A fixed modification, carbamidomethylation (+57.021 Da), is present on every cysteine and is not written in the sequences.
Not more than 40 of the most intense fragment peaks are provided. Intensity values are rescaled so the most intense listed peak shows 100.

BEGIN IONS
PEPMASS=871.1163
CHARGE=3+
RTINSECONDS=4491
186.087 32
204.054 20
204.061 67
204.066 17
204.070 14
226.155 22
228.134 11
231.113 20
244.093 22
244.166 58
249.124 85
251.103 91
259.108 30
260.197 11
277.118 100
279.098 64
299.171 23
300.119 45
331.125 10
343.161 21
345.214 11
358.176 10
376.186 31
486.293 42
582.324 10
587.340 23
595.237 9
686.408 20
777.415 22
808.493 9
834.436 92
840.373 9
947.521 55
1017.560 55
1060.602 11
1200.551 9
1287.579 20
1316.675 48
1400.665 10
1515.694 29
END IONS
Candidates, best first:
1. EFVYTSQDPKDQLLLGPTYATPK (90%)
Elemental formula: C120H183N27O38
Theoretical neutral mass: 2610.3217 Da
Residues whose order the peaks leave open: E1-F2, Y4-L13, P17-A20, P22-K23
Assigned peaks:
mz,ion
244.17,y(2)
345.21,y(3)
777.42,y(7)
834.44,y(8)
947.52,y(9)
1060.60,y(10)
277.12,b(2)
376.19,b(3)
226.16,y(2)-H2O
259.11,b(2)-H2O
358.18,b(3)-H2O
249.12,a(2)
244.09,int(QD)
331.13,int(SQD)
582.32,int(PKDQL)

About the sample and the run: Protease for the digest: trypsin. Mass spectrometer: Q Exactive.